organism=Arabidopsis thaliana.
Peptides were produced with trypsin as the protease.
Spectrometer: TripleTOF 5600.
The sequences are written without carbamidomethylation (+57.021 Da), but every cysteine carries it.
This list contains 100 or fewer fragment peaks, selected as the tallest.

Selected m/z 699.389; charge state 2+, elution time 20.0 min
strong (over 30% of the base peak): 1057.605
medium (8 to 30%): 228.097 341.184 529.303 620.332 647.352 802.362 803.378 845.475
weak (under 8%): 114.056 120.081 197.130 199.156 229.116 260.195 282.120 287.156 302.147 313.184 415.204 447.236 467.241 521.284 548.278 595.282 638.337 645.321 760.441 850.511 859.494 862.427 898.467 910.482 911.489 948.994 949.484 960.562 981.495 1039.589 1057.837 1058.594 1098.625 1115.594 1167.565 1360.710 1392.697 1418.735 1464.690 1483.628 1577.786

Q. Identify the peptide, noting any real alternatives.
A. [Acetyl]-ANLPTVLVTGASGR (0.99)

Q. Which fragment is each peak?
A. 114.06 (b1) | 228.10 (b2) | 302.15 (y3-NH3) | 313.18 (a3) | 341.18 (b3) | 447.24 (y5) | 521.28 (b5-H2O) | 529.30 (y11 2+) | 548.28 (y6) | 620.33 (b6-H2O) | 647.35 (y7) | 760.44 (y8) | 850.51 (b8) | 859.49 (y9) | 960.56 (y10) | 1039.59 (y11-H2O) | 1057.61 (y11)

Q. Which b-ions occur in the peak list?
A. b1, b2, b3 and b8.

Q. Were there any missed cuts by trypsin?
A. Zero.